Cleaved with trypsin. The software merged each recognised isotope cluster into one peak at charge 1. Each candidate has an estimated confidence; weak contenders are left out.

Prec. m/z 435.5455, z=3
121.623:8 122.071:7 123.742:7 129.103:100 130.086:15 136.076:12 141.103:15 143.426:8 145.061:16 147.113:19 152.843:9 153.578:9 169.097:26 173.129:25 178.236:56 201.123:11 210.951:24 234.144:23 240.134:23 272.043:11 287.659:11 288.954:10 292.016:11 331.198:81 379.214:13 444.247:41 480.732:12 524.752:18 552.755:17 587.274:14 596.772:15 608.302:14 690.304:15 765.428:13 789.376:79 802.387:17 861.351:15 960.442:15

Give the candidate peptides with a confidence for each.
LSGSGTGHNYPSK
Posterior probability: 99%

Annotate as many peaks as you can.
| m/z | ion |
|---|---|
| 147.113 | y1 |
| 234.144 | y2 |
| 331.198 | y3 |
| 608.302 | y5 |
| 802.387 | y7 |
| 960.442 | y9 |
| 480.732 | y9 2+ |
| 552.755 | y11 2+ |
| 201.123 | b2 |
| 129.103 | y1-H2O |
| 130.086 | y1-NH3 |
| 587.274 | y12-H2O 2+ |
| 240.134 | b3-H2O |
| 173.129 | a2 |
| 136.076 | immonium Y |

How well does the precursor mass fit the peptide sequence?
The theoretical m/z is 435.5458, which gives an error of -0.8 ppm.

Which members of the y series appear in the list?
y1, y2, y3, y5, y7, y9 and y11.

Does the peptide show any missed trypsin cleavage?
No missed sites.